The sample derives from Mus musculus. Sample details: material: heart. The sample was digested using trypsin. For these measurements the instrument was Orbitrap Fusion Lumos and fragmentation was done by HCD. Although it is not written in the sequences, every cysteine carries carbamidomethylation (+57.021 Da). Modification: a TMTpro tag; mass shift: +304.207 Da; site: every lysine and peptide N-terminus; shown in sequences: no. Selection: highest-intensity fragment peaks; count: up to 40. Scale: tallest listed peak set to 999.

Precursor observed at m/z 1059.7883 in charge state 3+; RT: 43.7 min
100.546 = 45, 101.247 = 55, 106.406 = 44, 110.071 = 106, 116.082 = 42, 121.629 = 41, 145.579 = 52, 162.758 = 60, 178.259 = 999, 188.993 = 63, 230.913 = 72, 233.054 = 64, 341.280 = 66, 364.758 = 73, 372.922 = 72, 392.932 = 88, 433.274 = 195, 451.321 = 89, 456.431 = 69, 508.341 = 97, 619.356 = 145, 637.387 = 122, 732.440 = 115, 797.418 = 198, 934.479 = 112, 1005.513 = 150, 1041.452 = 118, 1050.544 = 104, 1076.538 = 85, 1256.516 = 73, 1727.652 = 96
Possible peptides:
1) QWLCDGSDDCGDGSDEAAHCEGK 90%
Molecular formula: C115[13C]14H195N33[15N]4O50S3; Error: +2.0 ppm; Explained intensity: 36%; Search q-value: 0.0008; Protein match: Prolow-density lipoprotein receptor-related protein 1 (Lrp1, Q91ZX7); Residues: 2751-2773; Taxon: Mus musculus; Neutral mass: 3176.343 Da
Annotation: 110.071: imm H; 433.274: b1+; 451.321: y1+; 508.341: y2+; 619.356: b2+; 637.387: y3+; 732.440: b3+; 797.418: y4+; 934.479: y5+; 1005.513: y6+